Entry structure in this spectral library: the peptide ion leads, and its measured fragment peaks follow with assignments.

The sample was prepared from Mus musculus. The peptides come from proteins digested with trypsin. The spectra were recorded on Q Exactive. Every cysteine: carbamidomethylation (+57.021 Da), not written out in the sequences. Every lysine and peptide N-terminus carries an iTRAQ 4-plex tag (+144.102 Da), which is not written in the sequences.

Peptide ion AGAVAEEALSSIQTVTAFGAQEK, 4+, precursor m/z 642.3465
101.071 12 imm(Q)
102.055 14 imm(E)
104.053 10
110.071 22
120.081 82 imm(F)
136.076 38
145.109 26 cleaved tag
159.091 39
173.128 13 LS-CO internal
175.119 31
183.113 11 LS-H2O internal
200.103 9 AQ internal
201.124 12 LS internal
211.144 10
212.103 13
228.052 10
242.150 10 IQ internal
272.171 11
291.215 100 y1
302.150 11
344.204 16 b3
386.702 18
388.268 14
392.263 14
393.213 45
402.246 22 y2-H2O
404.299 28
411.223 20
419.274 13
420.258 22 y2
422.219 10
443.273 33 b4
458.310 15
501.352 12
506.300 16
514.312 31 b5
518.343 17
529.310 12
531.291 16 y3-NH3
541.347 13
548.317 12 y3
559.359 9
571.356 10
629.374 12
646.401 25
647.384 35
676.376 32 y5
759.483 13
760.469 32
772.398 39 b7
823.444 24 y6
835.467 13
843.434 43 b8
873.556 10
890.915 9
894.481 11 y7
906.416 14
949.511 10
995.530 22 y8
1018.532 21
1019.510 12
1036.540 14
1094.574 10
1149.573 12
Estimated probability: 99%

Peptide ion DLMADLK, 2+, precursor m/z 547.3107
110.071 3
120.081 3
136.076 6
145.108 11 cleaved tag
158.093 3
175.119 7
185.092 8
188.151 14
201.124 2 DL-CO internal
213.087 16
217.137 1
228.182 5
229.118 3 DL internal
237.123 2
245.077 3
246.194 2
260.136 49 b1
260.197 2
265.118 2
276.167 2
290.212 2
291.215 57 y1
301.199 4
314.134 2
318.112 5 MAD internal
328.114 4
329.171 1
342.129 8
345.226 8 a2
346.124 4
360.159 2
370.257 2
373.220 30 b2
376.150 1
386.232 2
388.268 60
403.297 4
404.299 100 y2
410.252 1
425.167 4
428.263 2
431.195 3 LMAD internal
443.177 3
476.267 9 a3
487.337 4
491.179 2
504.261 18 b3
519.327 16 y3
538.309 2 p-H2O++
560.234 1
575.298 9 b4
578.246 2
590.364 25 y4
689.325 2
690.326 33 b5
721.405 20 y5
747.879 2
803.410 2 b6
821.444 1
834.489 17 y6
931.507 2
932.495 2
948.516 2
949.516 33
Estimated probability: 99%

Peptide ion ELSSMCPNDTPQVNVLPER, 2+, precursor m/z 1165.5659
133.043 9 imm(C(cam))
138.055 7
145.108 23 cleaved tag
158.092 8 y1-NH3
175.119 46 y1
178.209 17
198.124 9 PQ-CO internal
199.108 8 TP internal
212.102 8 PN internal
214.118 7 VN internal
226.119 24 PQ internal
227.102 8 PE internal
246.157 44 a1
259.152 6
274.151 99 b1
325.187 15 PQV internal
327.130 14 PND internal
359.241 10 a2
384.187 37 y3-NH3
387.236 51 b2
401.214 64 y3
410.167 8
428.177 9 PNDT internal
439.229 12 PQVN internal
446.275 13 a3
456.257 43 b3-H2O
458.285 8
474.268 39 b3
513.280 9
514.299 20 y4
525.278 46
531.291 6
533.305 21 a4
538.299 16 PQVNV internal
543.289 100 b4-H2O
561.300 72 b4
613.366 14 y5
623.389 7
646.335 9
653.291 6 PNDTPQ internal
664.349 10 a5
674.330 45 b5-H2O
682.405 8
692.341 13 b5
709.360 9
710.381 11 y6-NH3
727.410 31 y6
761.359 26
824.375 21 a6
826.480 12 y7
852.374 31 b6
934.049 7
1034.561 6 y9-NH3
1051.589 60 y9
1108.610 25
1152.637 58 y10
1178.495 6 b9
1239.565 6
1264.759 7
1267.663 12 y11
1461.739 9 y13-NH3
1478.757 43 y13
1638.791 8 y14
1804.980 6
Estimated probability: 99%